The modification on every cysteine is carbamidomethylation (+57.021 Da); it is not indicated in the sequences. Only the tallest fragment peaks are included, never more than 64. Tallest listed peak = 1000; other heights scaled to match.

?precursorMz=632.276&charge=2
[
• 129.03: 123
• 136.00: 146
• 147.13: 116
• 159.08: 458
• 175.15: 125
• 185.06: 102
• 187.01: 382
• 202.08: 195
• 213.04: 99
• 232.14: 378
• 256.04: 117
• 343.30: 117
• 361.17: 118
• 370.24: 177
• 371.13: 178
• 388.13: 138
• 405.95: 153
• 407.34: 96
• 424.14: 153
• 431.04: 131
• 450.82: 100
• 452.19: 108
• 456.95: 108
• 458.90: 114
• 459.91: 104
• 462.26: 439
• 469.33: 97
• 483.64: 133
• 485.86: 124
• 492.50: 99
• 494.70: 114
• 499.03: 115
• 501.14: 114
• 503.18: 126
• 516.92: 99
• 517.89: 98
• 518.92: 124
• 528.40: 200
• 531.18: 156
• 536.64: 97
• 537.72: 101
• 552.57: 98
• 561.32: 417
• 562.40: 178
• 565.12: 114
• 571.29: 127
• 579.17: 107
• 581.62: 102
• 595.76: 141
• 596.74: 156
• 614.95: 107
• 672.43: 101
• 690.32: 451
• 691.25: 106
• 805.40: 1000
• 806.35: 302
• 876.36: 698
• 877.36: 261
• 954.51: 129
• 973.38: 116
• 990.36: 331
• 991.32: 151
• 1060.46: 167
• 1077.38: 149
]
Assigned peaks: 159.08 = a2+, 175.15 = y1+, 187.01 = b2+, 232.14 = y2+, 256.04 = b3-H2O+, 361.17 = y3+, 371.13 = b4-NH3+, 388.13 = b4+, 462.26 = y4+, 561.32 = y5+, 562.40 = y5+ iso1, 690.32 = y6+, 691.25 = y6+ iso1, 805.40 = y7+, 806.35 = y7+ iso1, 876.36 = y8+, 877.36 = y8+ iso1, 973.38 = y9-NH3+, 990.36 = y9+, 991.32 = y9+ iso1, 1060.46 = y10-NH3+, 1077.38 = y10+
Suggested sequence: DASNADEVTEGR, probability 0.99
Modified residues: none | Chemical formula: C48H78N16O24 | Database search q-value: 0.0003 | Observed mass: 1262.537 Da | Residues whose order the peaks leave open: D1-A2

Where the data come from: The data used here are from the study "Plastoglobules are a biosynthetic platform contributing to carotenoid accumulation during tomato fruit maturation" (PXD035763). Source organism: Solanum lycopersicum. Plastoglobules were isolated from chloroplasts of mature green tomato fruit and chromoplasts of ripe red fruit. Their proteomes were compared to test whether chromoplast plastoglobules act as a carotenoid biosynthesis platform. Two independent biological replicates were analysed per plastid type. Plastoglobules isolated by sucrose gradient flotation, acetone precipitated, miST digestion with LysC/trypsin, SCX cleanup, nanoLC-MS/MS on Orbitrap Exploris 480. Experimental condition: strain: Micro-Tom; material: fruit plastoglobules. Protease for the digest: trypsin. The measurements were made on Orbitrap Exploris 480. Expect fragment mass errors of up to 0.5 m/z.